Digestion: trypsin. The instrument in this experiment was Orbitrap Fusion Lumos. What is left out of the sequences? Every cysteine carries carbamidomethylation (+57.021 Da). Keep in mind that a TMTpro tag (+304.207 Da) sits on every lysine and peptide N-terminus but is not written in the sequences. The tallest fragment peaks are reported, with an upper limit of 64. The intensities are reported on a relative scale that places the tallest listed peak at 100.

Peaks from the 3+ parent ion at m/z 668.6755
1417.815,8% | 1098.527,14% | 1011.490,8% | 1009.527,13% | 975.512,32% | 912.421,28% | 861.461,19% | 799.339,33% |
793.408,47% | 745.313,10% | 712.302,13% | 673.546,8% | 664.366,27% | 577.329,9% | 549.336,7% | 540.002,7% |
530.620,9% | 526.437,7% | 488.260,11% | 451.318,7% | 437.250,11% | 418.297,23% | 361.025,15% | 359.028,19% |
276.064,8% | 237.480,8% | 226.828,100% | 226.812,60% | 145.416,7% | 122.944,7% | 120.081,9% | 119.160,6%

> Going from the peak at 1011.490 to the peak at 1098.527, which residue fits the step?
A difference of 87.037 is observed; it matches serine (S), residue mass 87.032.

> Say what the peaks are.
  276.064 int CD
  418.297 b1
  437.250 y3
  549.336 b2
  664.366 b3
  712.302 y5
  793.408 b4
  799.339 y6
  912.421 y7
  975.512 b6-H2O
  1011.490 y8
  1098.527 y9

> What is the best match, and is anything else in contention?
IMDELSVISCDVYR (99%)

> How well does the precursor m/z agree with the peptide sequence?
Calc. m/z 668.6749, error +0.9 ppm.